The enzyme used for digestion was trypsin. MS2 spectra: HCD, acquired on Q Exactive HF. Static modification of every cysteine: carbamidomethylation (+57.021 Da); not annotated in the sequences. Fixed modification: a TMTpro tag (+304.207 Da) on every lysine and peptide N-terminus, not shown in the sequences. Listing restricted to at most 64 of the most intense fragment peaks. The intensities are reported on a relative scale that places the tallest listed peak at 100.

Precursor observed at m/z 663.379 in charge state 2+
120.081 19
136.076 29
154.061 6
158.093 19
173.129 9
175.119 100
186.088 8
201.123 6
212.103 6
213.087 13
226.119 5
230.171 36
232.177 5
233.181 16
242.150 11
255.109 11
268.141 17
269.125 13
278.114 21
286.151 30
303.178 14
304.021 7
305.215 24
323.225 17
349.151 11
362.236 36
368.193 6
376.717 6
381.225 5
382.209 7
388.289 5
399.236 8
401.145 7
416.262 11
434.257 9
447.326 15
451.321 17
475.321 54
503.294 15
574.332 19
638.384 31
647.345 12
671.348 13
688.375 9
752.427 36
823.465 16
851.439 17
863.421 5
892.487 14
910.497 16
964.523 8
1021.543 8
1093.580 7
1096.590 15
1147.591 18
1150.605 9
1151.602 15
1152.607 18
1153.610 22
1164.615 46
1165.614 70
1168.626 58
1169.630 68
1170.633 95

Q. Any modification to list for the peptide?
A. Modifications to report: none.

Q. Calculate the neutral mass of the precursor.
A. The m/z less the proton mass (1.00728), all multiplied by 2, is 1324.743 Da.

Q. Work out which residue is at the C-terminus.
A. Residue: arginine (R).

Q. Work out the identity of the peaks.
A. 136.076 [imm(Y)], 158.093 [y1-NH3], 175.119 [y1], 286.151 [y2-NH3], 303.178 [y2], 305.215 [tag ion], 349.151 [int YNA], 362.236 [b1], 399.236 [y3-NH3], 416.262 [y3], 447.326 [a2], 475.321 [b2], 503.294 [y4], 574.332 [y5], 638.384 [b3], 671.348 [y6-NH3], 688.375 [y6], 752.427 [b4], 823.465 [b5], 851.439 [y7], 892.487 [b6-H2O], 910.497 [b6], 964.523 [y8]

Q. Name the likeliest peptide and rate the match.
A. GIYNASLQR (prob. 99%)

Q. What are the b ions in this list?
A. b1, b2, b3, b4, b5 and b6.

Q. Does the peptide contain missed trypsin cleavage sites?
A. There are none.

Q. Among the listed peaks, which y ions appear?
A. y1, y2, y3, y4, y5, y6, y7 and y8.

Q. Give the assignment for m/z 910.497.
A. At m/z 910.497: b6, corresponding to the first 6 residues (GIYNAS), charge 1+.